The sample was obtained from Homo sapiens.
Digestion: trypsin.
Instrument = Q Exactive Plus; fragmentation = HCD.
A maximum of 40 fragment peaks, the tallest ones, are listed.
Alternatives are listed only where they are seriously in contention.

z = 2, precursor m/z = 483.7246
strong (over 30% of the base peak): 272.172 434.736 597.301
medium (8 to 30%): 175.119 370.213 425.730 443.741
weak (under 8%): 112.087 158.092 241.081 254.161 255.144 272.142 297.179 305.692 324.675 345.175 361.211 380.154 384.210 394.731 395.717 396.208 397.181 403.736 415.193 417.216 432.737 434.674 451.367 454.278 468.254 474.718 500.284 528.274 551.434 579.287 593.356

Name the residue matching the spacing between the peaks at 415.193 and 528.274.
The spacing of 113.081 matches leucine or isoleucine (L/I), whose residue mass is 113.084.

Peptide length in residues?
The peptide has 7 residues.

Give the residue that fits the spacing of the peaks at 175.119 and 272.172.
Peak-to-peak difference 97.053; matches proline (P), residue mass 97.053.

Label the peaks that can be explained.
- 112.087: imm. R-NH3
- 158.092: y1-NH3
- 175.119: y1
- 241.081: b2-H2O
- 254.161: y2-H2O
- 255.144: y2-NH3
- 272.172: y2
- 305.692: y5-H3PO4^2+
- 370.213: y6-H3PO4^2+
- 397.181: b3-H2O
- 415.193: b3
- 434.736: prec-H3PO4^2+
- 454.278: y4-H3PO4
- 474.718: prec-H2O^2+
- 500.284: a4
- 528.274: b4
- 597.301: b5-H3PO4

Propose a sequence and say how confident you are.
EERLS(ph)PR
Probability: 99%

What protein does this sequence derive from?
Phostensin (PPP1R18, Q6NYC8), residues 141 to 147.

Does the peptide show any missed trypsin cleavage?
Yes, 1: after R3.

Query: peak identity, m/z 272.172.
m/z 272.172 is labelled y2, which refers to the last 2 residues (PR), charge 1+.

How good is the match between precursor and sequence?
m/z (calc) = 483.7239; error = +1.5 ppm.